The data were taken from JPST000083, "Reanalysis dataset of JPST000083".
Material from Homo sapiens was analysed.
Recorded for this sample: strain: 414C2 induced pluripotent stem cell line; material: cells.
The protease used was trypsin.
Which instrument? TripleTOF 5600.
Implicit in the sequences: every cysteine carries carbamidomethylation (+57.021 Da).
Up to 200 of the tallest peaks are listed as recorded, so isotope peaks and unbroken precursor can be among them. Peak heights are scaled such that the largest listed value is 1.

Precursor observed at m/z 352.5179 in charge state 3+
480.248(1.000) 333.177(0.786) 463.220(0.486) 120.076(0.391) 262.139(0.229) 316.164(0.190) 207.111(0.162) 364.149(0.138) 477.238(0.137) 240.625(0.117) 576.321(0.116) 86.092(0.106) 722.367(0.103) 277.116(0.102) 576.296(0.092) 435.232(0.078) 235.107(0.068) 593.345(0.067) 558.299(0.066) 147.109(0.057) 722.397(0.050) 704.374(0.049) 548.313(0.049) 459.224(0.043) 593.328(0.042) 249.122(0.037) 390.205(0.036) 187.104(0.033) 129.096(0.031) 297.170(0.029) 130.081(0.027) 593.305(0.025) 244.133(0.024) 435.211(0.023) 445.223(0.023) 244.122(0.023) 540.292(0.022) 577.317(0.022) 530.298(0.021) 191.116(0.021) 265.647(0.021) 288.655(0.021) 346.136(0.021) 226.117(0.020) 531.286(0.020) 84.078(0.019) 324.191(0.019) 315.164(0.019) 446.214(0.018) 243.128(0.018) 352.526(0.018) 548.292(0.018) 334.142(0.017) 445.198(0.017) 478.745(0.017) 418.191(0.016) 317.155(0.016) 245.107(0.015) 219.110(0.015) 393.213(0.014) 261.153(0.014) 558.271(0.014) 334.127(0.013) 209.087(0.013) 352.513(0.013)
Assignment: VSFELFADK
Estimated confidence: 0.99
Modified residues: none | Formula: C50H74N10O15 | Explained intensity: 73% | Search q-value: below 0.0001 | Protein match: Peptidyl-prolyl cis-trans isomerase A (PPIA, P62937) | Location: 20-28 | Taxon: Homo sapiens
Ion assignments:
480.248  y4
333.177  y3
463.220  b4
262.139  y2
316.164  b3-18
207.111  int. SF-28
364.149  int. SFE
477.238  int. SFEL
240.625  y4^2+
722.367  y6
277.116  int. FE
576.296  b5
435.232  y7^2+
235.107  int. SF
558.299  b5-18
704.374  y6-18
593.328  y5
249.122  int. FE-28
390.205  int. FEL
297.170  y5^2+
244.133  y2-18
288.655  y5-17^2+
315.164  y3-18
334.142  int. FAD
478.745  y8^2+